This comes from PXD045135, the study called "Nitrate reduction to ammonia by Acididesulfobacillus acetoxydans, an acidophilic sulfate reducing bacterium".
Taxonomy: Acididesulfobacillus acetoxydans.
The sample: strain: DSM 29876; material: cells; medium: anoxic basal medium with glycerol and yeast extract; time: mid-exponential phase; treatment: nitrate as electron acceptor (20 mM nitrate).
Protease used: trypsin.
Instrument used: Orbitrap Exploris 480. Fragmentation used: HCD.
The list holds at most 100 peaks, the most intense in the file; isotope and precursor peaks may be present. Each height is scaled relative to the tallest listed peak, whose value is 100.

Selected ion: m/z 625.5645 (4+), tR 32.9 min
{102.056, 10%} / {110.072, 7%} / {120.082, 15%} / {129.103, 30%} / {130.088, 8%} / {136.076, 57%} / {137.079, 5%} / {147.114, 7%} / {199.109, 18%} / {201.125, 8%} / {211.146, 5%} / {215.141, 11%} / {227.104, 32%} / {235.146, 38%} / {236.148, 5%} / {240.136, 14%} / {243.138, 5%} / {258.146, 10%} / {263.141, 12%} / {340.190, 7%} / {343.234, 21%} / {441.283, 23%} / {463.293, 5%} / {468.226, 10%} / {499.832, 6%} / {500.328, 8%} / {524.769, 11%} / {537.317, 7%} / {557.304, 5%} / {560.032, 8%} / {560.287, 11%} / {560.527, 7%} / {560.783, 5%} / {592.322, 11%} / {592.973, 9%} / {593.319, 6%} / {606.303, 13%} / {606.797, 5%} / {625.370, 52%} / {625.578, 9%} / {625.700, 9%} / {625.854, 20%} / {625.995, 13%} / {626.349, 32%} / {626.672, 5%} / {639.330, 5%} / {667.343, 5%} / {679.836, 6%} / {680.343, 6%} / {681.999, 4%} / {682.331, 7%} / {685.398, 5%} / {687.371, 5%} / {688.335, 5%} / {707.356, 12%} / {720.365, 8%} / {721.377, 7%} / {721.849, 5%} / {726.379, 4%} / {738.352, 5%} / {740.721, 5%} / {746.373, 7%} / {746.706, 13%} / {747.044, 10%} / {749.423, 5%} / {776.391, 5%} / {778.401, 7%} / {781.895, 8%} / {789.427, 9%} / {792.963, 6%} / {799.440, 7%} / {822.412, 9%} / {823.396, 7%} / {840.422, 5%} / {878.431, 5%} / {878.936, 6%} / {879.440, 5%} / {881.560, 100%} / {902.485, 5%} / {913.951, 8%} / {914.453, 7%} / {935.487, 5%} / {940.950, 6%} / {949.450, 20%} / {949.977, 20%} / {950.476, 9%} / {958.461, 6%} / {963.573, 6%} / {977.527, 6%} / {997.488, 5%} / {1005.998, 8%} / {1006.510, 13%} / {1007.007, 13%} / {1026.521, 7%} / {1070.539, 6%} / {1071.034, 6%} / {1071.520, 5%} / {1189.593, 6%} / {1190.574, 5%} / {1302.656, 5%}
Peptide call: VYPEIAANAMHLYFTADETSKK
Confidence in the match: 99%
Modifications: none
Elemental formula: C113H171N27O35S
Monoisotopic mass: 2498.2152 Da
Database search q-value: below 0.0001
From protein: Protein FixC (DEACI_2543, A0A8S0VXG4)
Residues: 378-399
Precursor neutral mass: 2498.229 Da
Peak annotations:
- y1, 147.114
- y4, 463.293
- y5, 592.322
- y6, 707.356
- y7, 778.401
- y9, 1026.521
- y10, 1189.593
- y11, 1302.656
- y12++, 720.365
- y15++, 878.431
- y16++, 913.951
- y17++, 949.450
- y18++, 1005.998
- y19++, 1070.539
- y20+++, 746.373
- y20++++, 560.032
- b2, 263.141
- y1-H2O, 129.103
- y1-NH3, 130.088
- y17-NH3++, 940.950
- y18-NH3++, 997.488
- b7-H2O, 726.379
- b8-H2O, 840.422
- a2, 235.146
- int PEI, 340.190
- immonium E, 102.056
- immonium H, 110.072
- immonium F, 120.082
- immonium Y, 136.076
- immonium Y isotope, 137.079
- a2 isotope, 236.148
- y20++++ isotope, 560.287
- y20+++ isotope, 746.706
- y20+++ 2nd isotope, 747.044
- y15++ isotope, 878.936
- y15++ 2nd isotope, 879.440
- y16++ isotope, 914.453
- y19++ isotope, 1071.034